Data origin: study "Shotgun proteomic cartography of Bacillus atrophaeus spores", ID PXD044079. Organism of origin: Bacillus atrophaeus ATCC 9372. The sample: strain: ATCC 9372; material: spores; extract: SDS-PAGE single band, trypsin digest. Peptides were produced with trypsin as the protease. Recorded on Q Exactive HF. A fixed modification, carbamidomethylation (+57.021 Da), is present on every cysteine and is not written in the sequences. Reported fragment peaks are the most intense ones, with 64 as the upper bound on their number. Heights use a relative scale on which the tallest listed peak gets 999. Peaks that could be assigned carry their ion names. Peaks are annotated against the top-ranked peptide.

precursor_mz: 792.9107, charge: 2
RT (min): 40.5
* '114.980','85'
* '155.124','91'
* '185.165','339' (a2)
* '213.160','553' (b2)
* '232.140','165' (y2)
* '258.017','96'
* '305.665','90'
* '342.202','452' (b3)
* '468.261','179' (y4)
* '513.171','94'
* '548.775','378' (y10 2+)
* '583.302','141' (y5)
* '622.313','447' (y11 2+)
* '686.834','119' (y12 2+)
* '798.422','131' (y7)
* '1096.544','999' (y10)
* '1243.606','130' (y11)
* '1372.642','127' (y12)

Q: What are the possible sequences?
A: VIEFPNSSKDVHGR
Estimated confidence: very high

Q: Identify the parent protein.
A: Inosine-5'-monophosphate dehydrogenase (guaB, A0ABM5M3C1), residues 207 to 220.

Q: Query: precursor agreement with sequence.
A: Calculated m/z: 792.9101; error: +0.8 ppm.

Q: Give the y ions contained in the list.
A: y2, y4, y5, y7, y10, y11 and y12.

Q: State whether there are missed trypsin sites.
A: The count is 1, after K9.